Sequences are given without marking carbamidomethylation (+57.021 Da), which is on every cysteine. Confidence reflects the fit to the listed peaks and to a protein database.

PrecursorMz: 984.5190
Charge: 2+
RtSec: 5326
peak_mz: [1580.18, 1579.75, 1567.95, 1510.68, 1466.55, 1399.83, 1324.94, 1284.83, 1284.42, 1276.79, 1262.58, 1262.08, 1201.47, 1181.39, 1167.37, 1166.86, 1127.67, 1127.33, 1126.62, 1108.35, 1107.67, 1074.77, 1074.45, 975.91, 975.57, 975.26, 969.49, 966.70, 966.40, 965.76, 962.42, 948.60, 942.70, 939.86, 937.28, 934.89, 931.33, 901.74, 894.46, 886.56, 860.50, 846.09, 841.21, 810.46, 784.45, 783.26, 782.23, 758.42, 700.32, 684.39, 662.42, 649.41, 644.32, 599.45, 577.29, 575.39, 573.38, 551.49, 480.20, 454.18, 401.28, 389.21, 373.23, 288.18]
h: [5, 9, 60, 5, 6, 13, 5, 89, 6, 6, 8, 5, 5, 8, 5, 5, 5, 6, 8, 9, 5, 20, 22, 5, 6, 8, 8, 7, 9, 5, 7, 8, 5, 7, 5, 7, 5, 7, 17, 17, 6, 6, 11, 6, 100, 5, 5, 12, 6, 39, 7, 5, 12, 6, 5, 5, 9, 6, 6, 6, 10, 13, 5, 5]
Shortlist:
- TEGLPADPLSTQNAAIITR, probability 0.99
Elemental formula: C84H142N24O30; Monoisotopic mass: 1967.0324 Da; Error: -4.5 ppm; Explained intensity: 65%; Cleavages seen: 11 of 18; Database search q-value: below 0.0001; Species: Prymnesium parvum; Neutral mass: 1967.023 Da; Residues whose order the peaks leave open: T1-G3, P5-A6, P8-L9, S10-T11, I17-R19
Peak identities:
288.18,b(3)+
373.23,a(4)+
389.21,y(3)+
401.28,b(4)+
480.20,b(5)-H2O+
551.49,b(6)-H2O+
573.38,y(5)+
644.32,y(6)+
684.39,b(7)+
700.32,y(13)++
758.42,y(7)+
784.45,y(15)++
841.21,y(16)++
886.56,y(8)+
894.46,b(9)+
969.49,y(9)-H2O+
975.26,prec-H2O++
1074.45,y(10)+
1284.83,y(12)+
1399.83,y(13)+
1466.55,b(15)+
1567.95,y(15)+
1579.75,b(16)+

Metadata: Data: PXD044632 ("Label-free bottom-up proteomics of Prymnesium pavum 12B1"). Species: Prymnesium parvum. Sample conditions: strain: 12B1; material: lyophilized cell pellet; extract: tryptic peptides (urea/SDS lysate). Proteins were digested with trypsin. MS2 spectra: CID, acquired on Orbitrap Fusion. Low-resolution MS/MS; allow 0.5 m/z on fragment masses.